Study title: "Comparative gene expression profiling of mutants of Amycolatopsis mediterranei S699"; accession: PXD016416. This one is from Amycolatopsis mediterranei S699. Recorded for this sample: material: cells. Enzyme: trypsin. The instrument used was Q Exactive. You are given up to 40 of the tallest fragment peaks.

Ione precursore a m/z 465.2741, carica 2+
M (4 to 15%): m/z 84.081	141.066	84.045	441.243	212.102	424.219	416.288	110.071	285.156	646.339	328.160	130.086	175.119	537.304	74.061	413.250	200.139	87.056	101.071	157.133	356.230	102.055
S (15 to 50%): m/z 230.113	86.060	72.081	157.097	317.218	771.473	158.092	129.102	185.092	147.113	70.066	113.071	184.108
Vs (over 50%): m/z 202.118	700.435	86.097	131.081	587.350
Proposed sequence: (cam)-TALGNVGIK
Probability: 85%
Intensity explained: 71%
Protein: Secreted protein (RAM_03835, A0A9R0NRF1)
Precursor neutral mass: 928.534 Da
Order not fixed by the main ion series: G4-N5, G7-I8
Identified fragments: {"202.12": "a(2)", "700.44": "y(7)", "86.10": "imm L/I", "131.08": "a(1)", "587.35": "y(6)", "230.11": "b(2)", "72.08": "imm V", "157.10": "internal VG", "317.22": "y(3)", "771.47": "y(8)", "129.10": "y(1)-H2O", "147.11": "y(1)", "84.08": "imm K-NH3", "212.10": "b(2)-H2O", "416.29": "y(4)", "285.16": "internal LGN", "328.16": "internal GNVG", "130.09": "y(1)-NH3", "74.06": "imm T", "87.06": "imm N"}